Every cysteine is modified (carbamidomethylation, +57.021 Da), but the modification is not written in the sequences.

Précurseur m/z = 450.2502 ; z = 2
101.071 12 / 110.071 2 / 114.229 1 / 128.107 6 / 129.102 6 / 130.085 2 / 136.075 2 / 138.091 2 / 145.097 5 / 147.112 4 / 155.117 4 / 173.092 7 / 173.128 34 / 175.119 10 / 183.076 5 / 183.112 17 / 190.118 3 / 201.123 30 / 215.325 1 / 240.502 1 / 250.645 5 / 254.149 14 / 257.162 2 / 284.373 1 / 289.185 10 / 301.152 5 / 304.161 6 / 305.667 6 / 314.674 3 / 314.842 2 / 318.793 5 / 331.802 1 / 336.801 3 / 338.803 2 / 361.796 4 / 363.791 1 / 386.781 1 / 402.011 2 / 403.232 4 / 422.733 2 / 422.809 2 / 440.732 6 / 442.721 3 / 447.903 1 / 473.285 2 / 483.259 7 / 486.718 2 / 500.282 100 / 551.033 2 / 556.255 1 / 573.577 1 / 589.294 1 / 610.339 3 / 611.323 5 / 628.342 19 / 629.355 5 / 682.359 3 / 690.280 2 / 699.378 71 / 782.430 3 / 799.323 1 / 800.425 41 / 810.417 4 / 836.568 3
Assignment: VTAQPVER - 99%
Mods: none | Protein match: Fibrocystin-L (PKHD1L1, Q86WI1) | Residues: 4062-4069 | Precursor neutral mass: 898.486 Da
What each peak is: imm Q (101.071) | int. TA-28 (145.097) | int. TA (173.092) | a2 (173.128) | y1 (175.119) | b2-18 (183.112) | b2 (201.123) | y4^2 (250.645) | b3-18 (254.149) | int. TAQ (301.152) | y2 (304.161) | y5-18^2 (305.667) | y5^2 (314.674) | y3 (403.232) | y4-17 (483.259) | y4 (500.282) | y5 (628.342) | y6 (699.378) | y7 (800.425)

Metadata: The biological source of the sample is Homo sapiens. Protein extracts digested with trypsin, each sample separated into about 24 fractions, analysed by nanoLC-MS/MS on LTQ Orbitrap Velos or LTQ Orbitrap Elite. enzyme=trypsin. The spectra were recorded with HCD fragmentation.